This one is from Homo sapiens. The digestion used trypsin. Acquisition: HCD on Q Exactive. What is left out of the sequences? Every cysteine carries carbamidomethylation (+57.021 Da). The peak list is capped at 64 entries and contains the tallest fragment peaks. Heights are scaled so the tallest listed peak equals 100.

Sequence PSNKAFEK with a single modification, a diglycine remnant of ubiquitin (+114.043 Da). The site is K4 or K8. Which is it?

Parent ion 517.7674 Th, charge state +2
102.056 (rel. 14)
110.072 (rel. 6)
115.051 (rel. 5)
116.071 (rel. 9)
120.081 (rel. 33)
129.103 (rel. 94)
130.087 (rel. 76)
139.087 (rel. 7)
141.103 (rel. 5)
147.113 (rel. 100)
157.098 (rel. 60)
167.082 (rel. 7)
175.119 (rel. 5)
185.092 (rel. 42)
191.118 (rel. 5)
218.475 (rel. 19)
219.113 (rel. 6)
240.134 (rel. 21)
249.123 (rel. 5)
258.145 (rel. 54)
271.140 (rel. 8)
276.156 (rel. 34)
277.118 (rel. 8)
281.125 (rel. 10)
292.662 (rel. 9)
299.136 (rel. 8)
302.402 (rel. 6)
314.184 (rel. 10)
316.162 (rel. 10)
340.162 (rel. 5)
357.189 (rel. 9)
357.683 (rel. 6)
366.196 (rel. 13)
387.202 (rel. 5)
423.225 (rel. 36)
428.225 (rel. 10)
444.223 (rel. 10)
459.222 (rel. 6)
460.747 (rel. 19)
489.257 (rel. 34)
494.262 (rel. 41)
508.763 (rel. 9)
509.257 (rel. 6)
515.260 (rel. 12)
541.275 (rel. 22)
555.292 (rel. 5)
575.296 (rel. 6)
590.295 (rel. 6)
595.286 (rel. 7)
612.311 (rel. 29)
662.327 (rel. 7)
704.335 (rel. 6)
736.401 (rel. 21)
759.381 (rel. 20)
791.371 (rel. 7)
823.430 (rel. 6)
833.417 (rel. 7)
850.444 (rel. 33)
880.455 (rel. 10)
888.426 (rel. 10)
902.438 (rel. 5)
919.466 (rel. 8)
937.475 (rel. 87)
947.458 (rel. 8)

The modification is on K4: PSNK(gg)AFEK. A modification at K4 accounts for y1 at 147.113, y3 at 423.225 and y4 at 494.262, whereas one at K8 does not.

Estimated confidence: 99%
Marked peaks:
imm E 102.056
imm F 120.081
y1-H2O 129.103
y1-NH3 130.087
y1 147.113
a2 157.098
b2-H2O 167.082
b2 185.092
internal AF-CO 191.118
internal AF 219.113
internal FE-CO 249.123
y2-H2O 258.145
b4^2+ 271.140
y2 276.156
internal FE 277.118
b3-H2O 281.125
b3 299.136
internal K(gg)A 314.184
internal NK(gg) 357.189
y3 423.225
internal NK(gg)A 428.225
internal SNK(gg) 444.223
y4 494.262
precursor-H2O^2+ 508.763
precursor-NH3^2+ 509.257
internal SNK(gg)A 515.260
b4 541.275
internal NK(gg)AF 575.296
internal K(gg)AFE 590.295
b5-NH3 595.286
b5 612.311
y5 736.401
b6 759.381
y6-NH3 833.417
y6 850.444
b7 888.426
y7-H2O 919.466
y7 937.475